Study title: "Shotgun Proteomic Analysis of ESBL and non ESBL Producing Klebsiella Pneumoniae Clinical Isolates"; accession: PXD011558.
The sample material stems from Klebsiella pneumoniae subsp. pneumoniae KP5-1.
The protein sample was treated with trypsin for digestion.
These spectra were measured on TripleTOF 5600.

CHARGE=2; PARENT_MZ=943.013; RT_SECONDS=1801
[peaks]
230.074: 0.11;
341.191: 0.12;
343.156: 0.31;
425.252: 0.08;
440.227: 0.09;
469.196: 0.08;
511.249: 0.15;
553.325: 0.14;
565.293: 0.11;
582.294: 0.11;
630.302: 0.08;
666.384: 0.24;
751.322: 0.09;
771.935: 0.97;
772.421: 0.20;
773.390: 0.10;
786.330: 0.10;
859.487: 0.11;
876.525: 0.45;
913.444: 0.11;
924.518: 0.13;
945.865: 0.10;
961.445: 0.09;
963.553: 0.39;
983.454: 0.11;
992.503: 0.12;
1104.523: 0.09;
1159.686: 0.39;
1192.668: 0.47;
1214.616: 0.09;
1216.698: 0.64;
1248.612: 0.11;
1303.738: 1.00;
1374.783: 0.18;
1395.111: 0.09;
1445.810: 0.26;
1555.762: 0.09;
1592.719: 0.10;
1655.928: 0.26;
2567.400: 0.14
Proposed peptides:
#1 NDLPAASGPVSPILQLHR | 0.99
Formula: C83H137N25O25
Theoretical neutral mass: 1884.0217 Da
Bonds covered: 12 of 17
Precursor neutral mass: 1884.011 Da
Order taken from the database: N1-D2, P9-V10, P12-I13, L16-R18
Fragment annotation: y12 1303.738, y15(2+) 771.935, y11 1216.698, y7 876.525, y8 963.553, y10 1159.686, b3 343.156, y14 1445.810, y16 1655.928, y5 666.384, y13 1374.783, b5 511.249, y4 553.325, b11-17 992.503, y7-17 859.487, b2 230.074, b6 582.294, b4 440.227, y3 425.252